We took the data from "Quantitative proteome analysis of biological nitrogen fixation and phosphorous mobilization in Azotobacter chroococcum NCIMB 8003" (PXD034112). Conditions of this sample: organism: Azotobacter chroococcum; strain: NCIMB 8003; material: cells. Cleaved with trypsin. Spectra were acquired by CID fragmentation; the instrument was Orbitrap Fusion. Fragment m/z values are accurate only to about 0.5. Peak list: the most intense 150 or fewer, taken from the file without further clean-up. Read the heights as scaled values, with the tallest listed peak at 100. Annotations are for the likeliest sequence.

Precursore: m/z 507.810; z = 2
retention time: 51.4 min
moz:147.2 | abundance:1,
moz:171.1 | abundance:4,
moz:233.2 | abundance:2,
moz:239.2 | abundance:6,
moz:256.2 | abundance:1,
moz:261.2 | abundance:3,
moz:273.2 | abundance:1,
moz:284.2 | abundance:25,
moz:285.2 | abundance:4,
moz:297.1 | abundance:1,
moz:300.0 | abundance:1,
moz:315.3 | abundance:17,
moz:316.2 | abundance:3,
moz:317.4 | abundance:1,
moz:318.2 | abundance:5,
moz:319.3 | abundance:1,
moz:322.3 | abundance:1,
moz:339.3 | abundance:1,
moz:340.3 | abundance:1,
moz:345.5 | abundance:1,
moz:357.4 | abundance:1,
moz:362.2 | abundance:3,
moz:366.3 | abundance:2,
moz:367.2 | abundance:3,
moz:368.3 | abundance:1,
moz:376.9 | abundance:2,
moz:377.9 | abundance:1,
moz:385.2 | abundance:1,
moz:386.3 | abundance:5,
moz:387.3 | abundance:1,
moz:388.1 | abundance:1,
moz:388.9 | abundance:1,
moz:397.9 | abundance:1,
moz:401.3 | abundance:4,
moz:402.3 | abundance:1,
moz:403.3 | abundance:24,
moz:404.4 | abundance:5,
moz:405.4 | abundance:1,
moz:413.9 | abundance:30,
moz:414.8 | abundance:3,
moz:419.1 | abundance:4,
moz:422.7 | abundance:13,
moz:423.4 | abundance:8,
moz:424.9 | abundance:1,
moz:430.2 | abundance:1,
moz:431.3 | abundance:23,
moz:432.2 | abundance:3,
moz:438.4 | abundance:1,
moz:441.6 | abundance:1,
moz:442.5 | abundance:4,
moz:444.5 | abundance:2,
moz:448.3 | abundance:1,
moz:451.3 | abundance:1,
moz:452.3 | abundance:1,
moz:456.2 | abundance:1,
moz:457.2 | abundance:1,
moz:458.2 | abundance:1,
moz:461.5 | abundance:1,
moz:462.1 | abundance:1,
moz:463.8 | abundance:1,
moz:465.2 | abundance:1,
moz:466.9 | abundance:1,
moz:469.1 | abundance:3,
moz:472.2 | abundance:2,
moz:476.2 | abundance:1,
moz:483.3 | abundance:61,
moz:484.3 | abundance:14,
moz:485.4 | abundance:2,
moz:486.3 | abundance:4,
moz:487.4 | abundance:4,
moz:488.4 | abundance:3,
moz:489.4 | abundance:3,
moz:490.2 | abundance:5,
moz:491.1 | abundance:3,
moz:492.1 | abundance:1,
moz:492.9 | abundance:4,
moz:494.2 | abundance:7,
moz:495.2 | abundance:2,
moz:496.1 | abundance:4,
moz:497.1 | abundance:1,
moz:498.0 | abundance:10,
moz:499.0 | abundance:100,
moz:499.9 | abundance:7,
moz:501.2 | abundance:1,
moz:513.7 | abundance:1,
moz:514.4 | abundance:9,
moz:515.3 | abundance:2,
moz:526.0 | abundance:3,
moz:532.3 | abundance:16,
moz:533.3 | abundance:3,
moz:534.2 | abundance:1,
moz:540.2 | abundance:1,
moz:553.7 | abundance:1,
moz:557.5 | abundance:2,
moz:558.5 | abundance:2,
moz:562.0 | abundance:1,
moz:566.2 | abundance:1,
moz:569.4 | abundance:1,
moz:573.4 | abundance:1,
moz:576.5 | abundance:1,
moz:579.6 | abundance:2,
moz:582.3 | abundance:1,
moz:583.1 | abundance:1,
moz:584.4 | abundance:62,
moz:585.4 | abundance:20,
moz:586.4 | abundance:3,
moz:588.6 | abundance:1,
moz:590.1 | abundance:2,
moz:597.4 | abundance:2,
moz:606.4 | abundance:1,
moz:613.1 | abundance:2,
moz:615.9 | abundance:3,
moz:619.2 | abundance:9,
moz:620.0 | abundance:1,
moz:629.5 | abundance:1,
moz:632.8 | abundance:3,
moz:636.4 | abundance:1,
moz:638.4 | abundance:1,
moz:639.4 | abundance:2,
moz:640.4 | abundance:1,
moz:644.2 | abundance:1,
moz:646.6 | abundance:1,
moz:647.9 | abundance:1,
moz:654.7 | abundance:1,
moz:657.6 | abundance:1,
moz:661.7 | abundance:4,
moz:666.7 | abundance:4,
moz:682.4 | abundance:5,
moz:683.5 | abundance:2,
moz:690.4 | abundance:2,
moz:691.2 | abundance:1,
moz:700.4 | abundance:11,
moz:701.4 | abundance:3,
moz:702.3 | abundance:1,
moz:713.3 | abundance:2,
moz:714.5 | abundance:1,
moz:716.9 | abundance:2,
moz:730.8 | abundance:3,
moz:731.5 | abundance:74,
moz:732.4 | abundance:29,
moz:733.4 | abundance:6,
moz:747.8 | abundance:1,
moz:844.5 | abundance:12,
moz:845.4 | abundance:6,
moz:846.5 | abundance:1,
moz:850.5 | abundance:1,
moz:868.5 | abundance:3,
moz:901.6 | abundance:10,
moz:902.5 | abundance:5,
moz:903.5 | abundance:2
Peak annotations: 315.3 = y3, 386.3 = y4, 483.3 = y5, 584.4 = y6, 731.5 = y7, 844.5 = y8, 422.7 = y8(2+), 901.6 = y9, 171.1 = b2, 284.2 = b3, 431.3 = b4, 532.3 = b5, 700.4 = b7, 868.5 = b9, 413.9 = y8-H2O(2+), 514.4 = b5-H2O, 682.4 = b7-H2O, 403.3 = a4, 499.0 = precursor-H2O(2+), 387.3 = y4 isotope, 432.2 = b4 isotope, 484.3 = y5 isotope, 515.3 = b5-H2O isotope, 533.3 = b5 isotope, 585.4 = y6 isotope, 683.5 = b7-H2O isotope, 701.4 = b7 isotope, 732.4 = y7 isotope, 845.4 = y8 isotope, 902.5 = y9 isotope
Best hit: LGLFTPAPAK (almost certain)
Theoretical neutral mass: 1013.5910 Da; Matched intensity: 70%